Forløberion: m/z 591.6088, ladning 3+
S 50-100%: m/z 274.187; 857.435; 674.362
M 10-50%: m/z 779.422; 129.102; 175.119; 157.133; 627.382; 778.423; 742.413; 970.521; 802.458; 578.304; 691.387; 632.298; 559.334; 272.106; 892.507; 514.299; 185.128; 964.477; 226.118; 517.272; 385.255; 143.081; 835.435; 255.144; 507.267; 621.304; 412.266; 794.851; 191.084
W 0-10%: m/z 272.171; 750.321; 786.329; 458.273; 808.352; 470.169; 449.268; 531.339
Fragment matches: a2 at 157.133, y1 at 175.119, b2 at 185.128, y2 at 274.187, y4 at 517.272, y5 at 632.298, y14-NH3^2 at 786.329, y14^2 at 794.851
Top candidate: LATATVNLGFDDQDVR and a calcium ion in place of two protons (+37.947 Da), position not fixed by the fragments (40%)
Neutral mass: 1771.805 Da

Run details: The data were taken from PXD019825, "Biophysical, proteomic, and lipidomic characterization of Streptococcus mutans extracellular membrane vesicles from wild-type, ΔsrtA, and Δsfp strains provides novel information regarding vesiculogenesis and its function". The sample was prepared from Streptococcus mutans serotype C. Proteins were cut into peptides with trypsin. MS instrument: Q Exactive HF.